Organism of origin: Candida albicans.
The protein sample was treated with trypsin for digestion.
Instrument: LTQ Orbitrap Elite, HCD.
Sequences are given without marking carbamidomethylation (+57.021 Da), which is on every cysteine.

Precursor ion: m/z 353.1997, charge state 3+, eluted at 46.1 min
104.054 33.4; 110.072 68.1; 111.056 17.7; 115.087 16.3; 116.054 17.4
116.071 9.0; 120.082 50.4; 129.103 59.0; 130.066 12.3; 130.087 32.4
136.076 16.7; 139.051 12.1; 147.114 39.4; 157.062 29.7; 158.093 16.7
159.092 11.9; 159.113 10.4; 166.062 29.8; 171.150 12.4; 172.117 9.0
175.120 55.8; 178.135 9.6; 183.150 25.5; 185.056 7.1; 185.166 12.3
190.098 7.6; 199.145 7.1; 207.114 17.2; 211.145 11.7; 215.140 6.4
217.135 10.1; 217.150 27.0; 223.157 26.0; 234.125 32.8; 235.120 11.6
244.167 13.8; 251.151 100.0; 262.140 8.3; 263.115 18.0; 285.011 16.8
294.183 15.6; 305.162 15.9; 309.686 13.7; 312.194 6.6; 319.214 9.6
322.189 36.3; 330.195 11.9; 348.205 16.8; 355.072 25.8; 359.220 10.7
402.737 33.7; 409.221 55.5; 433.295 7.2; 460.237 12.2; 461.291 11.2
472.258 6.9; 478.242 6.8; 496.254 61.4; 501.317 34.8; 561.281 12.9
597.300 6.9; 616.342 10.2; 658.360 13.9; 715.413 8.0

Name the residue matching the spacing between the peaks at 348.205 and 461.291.
Gap: 113.086 | Match: leucine or isoleucine (L/I) | Residue mass: 113.084

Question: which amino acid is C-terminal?
R, that is, arginine.

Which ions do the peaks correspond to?
- immonium H, 110.072
- immonium F, 120.082
- y1-NH3, 158.093
- y1, 175.120
- a2, 223.157
- b2, 251.151
- internal-PLT-H2O, 294.183
- y2-NH3, 305.162
- internal-PLT, 312.194
- y2, 322.189
- b3-H2O, 330.195
- b3, 348.205
- y3, 409.221
- a4, 433.295
- b4, 461.291
- y4-H2O, 478.242
- y4, 496.254
- y5, 597.300

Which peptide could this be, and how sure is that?
LHPLTSSFR (99%)

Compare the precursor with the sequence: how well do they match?
The expected m/z is 353.1978, making the error +5.3 ppm.